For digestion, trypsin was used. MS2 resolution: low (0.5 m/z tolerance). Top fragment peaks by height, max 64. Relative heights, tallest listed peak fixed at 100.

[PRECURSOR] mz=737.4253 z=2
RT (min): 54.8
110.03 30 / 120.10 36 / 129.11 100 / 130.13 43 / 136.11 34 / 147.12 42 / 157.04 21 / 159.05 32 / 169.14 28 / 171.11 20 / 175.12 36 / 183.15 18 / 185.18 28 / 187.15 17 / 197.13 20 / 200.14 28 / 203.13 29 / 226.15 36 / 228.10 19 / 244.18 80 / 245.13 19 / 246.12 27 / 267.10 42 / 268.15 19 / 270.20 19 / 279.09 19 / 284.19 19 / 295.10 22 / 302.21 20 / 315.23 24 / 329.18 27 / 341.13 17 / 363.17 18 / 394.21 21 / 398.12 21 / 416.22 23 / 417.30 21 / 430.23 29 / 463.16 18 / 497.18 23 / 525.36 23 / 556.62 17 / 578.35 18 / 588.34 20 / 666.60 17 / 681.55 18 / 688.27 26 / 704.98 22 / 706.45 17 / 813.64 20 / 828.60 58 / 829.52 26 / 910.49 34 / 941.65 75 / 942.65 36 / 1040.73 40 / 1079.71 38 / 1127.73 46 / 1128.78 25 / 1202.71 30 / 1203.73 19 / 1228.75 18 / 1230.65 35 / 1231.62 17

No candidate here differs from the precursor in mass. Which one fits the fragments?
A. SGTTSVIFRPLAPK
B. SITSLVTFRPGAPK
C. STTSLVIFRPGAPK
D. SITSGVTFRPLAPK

A (SGTTSVIFRPLAPK). Tally of matched b and y ions: 12 for A, 5 for B, 4 for C and 8 for D.

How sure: almost certain, 99%
Fragment annotation:
ion	m/z
Imm-F	120.10
y1-H2O	129.11
y1	147.12
y2-H2O	226.15
b3-H2O	228.10
y2	244.18
b3	246.12
y3	315.23
b4-H2O	329.18
b5-H2O	416.22
y5	525.36
y6	681.55
y7	828.60
y7 isotope	829.52
y8	941.65
y8 isotope	942.65
y9	1040.73
y10	1127.73
y10 isotope	1128.78
y11	1228.75
b12	1230.65
b12 isotope	1231.62